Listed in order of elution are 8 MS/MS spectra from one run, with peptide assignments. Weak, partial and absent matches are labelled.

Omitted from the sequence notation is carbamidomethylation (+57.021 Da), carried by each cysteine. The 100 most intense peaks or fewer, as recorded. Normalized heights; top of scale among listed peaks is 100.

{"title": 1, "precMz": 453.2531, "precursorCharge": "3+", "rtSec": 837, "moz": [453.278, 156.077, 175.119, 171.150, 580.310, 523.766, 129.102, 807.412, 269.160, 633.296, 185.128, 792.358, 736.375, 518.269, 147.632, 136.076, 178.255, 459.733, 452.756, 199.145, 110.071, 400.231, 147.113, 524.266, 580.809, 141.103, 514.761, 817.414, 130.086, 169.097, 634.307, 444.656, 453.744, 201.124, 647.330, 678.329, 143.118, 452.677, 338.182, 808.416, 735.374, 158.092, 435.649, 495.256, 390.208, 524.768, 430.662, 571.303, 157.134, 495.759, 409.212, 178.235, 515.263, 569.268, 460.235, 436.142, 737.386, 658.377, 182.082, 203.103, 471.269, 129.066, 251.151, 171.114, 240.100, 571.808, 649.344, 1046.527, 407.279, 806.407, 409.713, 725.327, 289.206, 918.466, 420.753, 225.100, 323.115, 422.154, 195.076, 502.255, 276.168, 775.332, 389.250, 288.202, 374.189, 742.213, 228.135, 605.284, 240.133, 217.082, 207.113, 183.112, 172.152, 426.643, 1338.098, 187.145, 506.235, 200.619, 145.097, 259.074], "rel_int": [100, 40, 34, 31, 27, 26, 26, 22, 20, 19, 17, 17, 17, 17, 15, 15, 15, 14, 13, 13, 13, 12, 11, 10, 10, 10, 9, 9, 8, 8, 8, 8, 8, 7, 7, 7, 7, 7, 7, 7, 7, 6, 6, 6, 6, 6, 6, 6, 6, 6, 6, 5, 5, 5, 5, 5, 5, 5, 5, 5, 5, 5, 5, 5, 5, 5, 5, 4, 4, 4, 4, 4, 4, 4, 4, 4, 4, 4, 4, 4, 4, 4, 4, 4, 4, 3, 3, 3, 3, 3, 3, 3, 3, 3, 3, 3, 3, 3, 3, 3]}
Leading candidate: no confident match

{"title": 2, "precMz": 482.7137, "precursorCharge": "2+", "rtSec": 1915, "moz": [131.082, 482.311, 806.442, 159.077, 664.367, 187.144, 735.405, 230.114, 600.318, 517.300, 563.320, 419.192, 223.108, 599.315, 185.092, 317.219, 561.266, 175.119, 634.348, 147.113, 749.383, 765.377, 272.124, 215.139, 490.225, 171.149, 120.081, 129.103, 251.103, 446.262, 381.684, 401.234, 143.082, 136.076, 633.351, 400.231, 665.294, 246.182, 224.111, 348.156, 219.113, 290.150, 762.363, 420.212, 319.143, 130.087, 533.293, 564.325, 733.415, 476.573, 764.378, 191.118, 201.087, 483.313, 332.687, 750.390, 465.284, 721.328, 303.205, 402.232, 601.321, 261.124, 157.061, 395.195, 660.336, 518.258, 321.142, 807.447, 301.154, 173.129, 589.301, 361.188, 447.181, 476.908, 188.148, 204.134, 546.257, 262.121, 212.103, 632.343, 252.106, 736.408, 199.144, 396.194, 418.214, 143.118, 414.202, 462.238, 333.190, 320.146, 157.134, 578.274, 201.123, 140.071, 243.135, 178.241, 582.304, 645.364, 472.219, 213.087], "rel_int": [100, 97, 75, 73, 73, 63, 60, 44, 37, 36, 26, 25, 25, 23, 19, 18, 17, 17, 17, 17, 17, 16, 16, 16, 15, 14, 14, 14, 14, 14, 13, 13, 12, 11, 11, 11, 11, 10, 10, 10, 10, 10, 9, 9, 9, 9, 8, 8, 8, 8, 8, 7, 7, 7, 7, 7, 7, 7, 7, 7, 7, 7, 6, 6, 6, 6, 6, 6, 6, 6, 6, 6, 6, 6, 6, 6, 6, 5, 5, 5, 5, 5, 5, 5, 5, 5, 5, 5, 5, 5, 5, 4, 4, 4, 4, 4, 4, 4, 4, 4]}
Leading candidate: SDPSWNMK (prob. 25%)
Peak labels:
y1-H2O	129.103
y1-NH3	130.087
y1	147.113
y2-NH3	261.124
a3	272.124
y6 2+	381.684
y4	578.274
y6	762.363
Likely also present: SAAAFAEAVK (2+, m/z 482.76): b2 159.077, b3 230.114, y2 246.182, y3 317.219, y4 446.262, y5 517.300, y6 664.367, y7 735.405, y8 806.442

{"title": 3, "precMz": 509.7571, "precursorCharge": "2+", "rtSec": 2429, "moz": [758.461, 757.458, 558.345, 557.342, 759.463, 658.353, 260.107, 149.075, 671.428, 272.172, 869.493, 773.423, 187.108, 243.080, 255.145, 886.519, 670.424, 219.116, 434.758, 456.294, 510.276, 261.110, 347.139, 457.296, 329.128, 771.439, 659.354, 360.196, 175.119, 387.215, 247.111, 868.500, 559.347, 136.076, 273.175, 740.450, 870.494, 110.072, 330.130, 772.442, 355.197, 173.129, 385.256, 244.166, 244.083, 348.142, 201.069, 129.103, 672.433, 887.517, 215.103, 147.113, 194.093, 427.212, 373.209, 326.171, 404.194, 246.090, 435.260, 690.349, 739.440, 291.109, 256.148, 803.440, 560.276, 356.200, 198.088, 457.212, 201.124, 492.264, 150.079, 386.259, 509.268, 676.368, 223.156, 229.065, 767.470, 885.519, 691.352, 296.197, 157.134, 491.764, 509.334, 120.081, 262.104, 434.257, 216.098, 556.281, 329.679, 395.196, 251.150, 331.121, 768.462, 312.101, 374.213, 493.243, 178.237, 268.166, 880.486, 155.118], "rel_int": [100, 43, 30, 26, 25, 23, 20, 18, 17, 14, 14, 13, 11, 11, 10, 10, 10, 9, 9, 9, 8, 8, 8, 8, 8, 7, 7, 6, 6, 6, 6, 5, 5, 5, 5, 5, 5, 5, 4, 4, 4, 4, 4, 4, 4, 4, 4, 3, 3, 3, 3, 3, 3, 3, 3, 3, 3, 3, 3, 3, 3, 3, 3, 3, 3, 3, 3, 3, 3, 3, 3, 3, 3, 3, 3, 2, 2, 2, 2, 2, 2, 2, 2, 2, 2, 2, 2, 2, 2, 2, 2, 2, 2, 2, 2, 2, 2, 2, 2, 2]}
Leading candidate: none found
Seems to contain ions of: MQSITAIPR (2+, m/z 508.78): y1 175.119, b2 260.107, y2 272.172, b3 347.139, y3 385.256, y4 456.294, y5 557.342, y6 670.424, y7 757.458, y8 885.519

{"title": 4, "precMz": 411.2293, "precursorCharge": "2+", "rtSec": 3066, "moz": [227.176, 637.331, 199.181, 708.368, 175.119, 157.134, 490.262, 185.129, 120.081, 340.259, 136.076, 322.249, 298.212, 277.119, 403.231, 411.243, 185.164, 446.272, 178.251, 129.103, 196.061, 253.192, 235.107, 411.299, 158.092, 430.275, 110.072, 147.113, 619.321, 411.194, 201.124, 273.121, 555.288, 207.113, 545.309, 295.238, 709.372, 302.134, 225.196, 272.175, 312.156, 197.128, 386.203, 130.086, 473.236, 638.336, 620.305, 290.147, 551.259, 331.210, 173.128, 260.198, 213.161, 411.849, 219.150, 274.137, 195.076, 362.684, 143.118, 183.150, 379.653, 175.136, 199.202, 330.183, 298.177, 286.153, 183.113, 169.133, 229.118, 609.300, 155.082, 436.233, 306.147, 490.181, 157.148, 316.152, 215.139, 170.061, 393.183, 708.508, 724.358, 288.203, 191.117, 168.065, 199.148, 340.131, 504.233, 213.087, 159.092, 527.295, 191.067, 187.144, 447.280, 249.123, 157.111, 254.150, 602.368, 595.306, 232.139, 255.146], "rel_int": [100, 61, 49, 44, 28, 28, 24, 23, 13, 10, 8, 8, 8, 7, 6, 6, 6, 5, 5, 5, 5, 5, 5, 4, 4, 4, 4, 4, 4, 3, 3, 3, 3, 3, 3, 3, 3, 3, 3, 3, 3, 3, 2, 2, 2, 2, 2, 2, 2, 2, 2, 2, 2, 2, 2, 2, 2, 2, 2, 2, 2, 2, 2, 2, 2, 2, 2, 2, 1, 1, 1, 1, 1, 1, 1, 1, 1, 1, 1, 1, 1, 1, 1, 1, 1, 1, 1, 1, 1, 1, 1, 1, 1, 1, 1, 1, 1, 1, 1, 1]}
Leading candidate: IAFSLDR (prob. 98%)
Formula: C37H60N10O11; Monoisotopic mass: 820.4443 Da; Explained intensity: 44%; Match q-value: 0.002
Peak labels:
immonium F	120.081
a2	157.134
y1-NH3	158.092
SL-CO internal	173.128
y1	175.119
SL-H2O internal	183.113
b2	185.129
SL internal	201.124
FS-CO internal	207.113
LD internal	229.118
FS internal	235.107
y2-NH3	273.121
y2	290.147
AFS internal	306.147
SLD internal	316.152
y3-NH3	386.203
y3	403.231
y4-NH3	473.236
y4	490.262
y5-H2O	619.321
y5-NH3	620.305
y5	637.331
y5 M+1	638.336
y6	708.368
y6 M+1	709.372

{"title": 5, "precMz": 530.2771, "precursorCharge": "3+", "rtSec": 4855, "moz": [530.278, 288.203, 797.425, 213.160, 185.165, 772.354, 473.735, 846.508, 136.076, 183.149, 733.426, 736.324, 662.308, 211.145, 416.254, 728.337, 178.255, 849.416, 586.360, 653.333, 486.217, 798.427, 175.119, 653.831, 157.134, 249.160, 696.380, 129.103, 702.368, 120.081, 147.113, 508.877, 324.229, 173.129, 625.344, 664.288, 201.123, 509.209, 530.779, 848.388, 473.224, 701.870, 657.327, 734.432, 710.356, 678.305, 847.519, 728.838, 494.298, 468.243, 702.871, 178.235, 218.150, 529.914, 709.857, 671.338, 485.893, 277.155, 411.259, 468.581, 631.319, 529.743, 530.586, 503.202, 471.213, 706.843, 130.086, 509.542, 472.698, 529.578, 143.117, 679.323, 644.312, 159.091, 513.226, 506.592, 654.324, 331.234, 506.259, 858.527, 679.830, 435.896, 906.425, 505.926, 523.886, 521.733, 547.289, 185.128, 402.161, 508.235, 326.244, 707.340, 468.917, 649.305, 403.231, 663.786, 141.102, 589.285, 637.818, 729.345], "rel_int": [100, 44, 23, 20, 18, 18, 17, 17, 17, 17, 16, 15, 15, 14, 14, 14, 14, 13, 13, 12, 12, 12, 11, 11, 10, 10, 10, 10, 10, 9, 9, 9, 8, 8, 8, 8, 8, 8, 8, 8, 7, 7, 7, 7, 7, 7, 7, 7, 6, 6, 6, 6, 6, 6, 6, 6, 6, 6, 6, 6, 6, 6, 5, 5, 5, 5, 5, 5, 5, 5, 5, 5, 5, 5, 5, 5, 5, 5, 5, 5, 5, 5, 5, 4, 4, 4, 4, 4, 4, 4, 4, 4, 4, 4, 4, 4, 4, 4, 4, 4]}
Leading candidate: unknown

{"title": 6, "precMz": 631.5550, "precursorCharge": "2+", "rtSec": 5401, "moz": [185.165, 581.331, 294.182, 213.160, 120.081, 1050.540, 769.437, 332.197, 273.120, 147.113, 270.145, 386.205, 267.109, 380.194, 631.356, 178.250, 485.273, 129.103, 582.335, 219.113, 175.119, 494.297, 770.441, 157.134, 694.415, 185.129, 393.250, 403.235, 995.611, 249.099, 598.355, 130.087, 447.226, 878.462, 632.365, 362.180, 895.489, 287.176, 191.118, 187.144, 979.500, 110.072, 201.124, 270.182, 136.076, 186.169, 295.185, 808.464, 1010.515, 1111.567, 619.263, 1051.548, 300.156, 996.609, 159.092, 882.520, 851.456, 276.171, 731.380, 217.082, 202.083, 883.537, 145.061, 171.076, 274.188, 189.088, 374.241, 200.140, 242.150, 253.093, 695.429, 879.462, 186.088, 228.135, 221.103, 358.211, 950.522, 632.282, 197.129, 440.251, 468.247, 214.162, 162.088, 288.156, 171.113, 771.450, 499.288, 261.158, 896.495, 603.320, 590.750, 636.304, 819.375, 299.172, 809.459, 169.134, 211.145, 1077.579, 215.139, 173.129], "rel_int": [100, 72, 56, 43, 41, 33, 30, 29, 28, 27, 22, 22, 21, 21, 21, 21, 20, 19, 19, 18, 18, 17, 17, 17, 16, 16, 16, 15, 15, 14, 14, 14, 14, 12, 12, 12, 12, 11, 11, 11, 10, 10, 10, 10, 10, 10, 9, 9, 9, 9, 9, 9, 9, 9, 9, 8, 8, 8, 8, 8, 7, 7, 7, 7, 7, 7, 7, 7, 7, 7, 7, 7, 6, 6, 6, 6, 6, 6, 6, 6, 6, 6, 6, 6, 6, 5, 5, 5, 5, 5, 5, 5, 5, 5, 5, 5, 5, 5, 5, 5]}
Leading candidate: no reliable match

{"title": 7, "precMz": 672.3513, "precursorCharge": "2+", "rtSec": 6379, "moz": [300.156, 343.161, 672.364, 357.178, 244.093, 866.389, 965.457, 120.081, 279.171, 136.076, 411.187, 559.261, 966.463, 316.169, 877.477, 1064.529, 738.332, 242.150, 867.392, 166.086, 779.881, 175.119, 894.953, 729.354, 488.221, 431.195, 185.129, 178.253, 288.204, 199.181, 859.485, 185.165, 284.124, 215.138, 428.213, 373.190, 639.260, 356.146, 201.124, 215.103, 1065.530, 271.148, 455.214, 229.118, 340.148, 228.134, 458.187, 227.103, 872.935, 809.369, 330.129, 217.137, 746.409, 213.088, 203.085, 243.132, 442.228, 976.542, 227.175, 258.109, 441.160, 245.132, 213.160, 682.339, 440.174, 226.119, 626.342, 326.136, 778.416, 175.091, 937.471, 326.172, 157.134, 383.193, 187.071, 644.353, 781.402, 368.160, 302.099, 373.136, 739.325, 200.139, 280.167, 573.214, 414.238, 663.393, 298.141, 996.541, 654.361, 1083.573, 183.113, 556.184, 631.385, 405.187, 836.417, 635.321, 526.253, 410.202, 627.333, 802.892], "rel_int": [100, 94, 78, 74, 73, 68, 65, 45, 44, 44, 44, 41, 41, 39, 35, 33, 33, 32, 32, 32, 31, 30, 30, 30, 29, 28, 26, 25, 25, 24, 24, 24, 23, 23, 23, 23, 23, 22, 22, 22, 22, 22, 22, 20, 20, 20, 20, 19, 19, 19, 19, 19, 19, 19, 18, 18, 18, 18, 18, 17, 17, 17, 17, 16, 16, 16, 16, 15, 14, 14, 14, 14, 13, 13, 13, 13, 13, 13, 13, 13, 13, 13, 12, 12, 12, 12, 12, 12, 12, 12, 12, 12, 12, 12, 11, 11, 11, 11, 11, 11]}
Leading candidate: FGYVVDFLDLR (prob. 70%)
Peak labels:
immonium F	120.081
immonium Y	136.076
y1	175.119
y2	288.204
b3	368.160
y5	663.393
y6	778.416
y7	877.477
y8	976.542

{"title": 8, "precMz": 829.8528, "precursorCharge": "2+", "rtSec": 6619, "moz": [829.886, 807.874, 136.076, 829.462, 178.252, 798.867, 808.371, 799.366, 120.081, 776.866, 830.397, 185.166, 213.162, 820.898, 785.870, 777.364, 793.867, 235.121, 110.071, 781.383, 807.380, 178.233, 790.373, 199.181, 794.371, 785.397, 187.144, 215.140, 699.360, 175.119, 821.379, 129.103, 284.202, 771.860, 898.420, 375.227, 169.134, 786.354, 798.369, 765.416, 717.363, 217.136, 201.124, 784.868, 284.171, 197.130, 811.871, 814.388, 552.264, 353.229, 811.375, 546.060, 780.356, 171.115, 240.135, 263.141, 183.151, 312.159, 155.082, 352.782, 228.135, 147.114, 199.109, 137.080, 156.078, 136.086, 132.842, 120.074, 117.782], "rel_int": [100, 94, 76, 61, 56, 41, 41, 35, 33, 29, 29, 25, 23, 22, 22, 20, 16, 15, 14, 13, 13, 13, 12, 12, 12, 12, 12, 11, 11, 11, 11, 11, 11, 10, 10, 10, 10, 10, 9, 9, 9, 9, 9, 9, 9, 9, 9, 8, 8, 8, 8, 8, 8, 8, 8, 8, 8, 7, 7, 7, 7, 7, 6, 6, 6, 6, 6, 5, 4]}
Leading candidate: no peptide assigned

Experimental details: The sample analysed here came from Moorella thermoacetica ATCC 39073. Proteolytic enzyme: trypsin. Setup: Orbitrap Fusion Lumos, HCD.